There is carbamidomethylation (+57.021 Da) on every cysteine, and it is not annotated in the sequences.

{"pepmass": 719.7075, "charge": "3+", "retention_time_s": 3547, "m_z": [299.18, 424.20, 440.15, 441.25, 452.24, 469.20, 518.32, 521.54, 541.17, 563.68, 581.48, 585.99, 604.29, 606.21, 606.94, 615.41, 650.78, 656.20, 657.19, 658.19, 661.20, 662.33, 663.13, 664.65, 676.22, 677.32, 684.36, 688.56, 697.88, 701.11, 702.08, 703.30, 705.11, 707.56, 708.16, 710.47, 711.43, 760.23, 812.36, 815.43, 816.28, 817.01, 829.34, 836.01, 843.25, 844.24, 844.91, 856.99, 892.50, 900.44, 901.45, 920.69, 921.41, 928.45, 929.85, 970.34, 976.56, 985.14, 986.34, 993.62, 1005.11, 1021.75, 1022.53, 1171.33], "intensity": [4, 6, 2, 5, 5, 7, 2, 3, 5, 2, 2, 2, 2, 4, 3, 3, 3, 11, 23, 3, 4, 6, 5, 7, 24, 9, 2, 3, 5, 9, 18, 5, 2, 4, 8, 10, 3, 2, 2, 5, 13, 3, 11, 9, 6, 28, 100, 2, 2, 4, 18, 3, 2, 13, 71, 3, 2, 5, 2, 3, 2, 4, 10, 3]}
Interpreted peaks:
m/z 299.18: b3
m/z 440.15: y4
m/z 469.20: b5
m/z 541.17: y5
m/z 615.41: b12(2+)
m/z 656.20: b13-H2O(2+) or b13-NH3(2+)
m/z 657.19: y18-H2O(3+)
m/z 676.22: y19-H2O(3+)
m/z 701.11: y6
m/z 816.28: y14(2+)
m/z 829.34: y7
m/z 836.01: y15-H2O(2+)
m/z 844.91: y15(2+)
m/z 901.45: y16(2+)
m/z 928.45: y8
m/z 929.85: y17(2+)
m/z 1022.53: y19(2+)
m/z 1171.33: y10
Match: LGQGIGPIHLNEVQCTGTEK[Label:13C(6)]
Match probability: 99%
Modified residues: a heavy SILAC label on K20; Monoisotopic mass: 2156.0991 Da; Error: +0.7 ppm; Backbone bonds with an ion: 11 of 19; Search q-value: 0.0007; From protein: Lysyl oxidase homolog 2 (Loxl2, P58022); Position in protein: 384-403; Species: Mus musculus; Precursor neutral mass: 2156.101 Da; Residues the ladder does not order: G2-Q3, P7-L10, N11-E12, G17-K20

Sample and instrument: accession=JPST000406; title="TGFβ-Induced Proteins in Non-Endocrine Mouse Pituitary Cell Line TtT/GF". Sample species: Mus musculus. Sample details: strain: TtT/GF; material: cultured cells; silac mix: vehicle (light) and TGFβ (heavy); fraction: fraction 9. enzyme=trypsin. The mass spectrometer was LTQ Orbitrap. Fragments were measured at unit resolution, so match them within 0.5 m/z.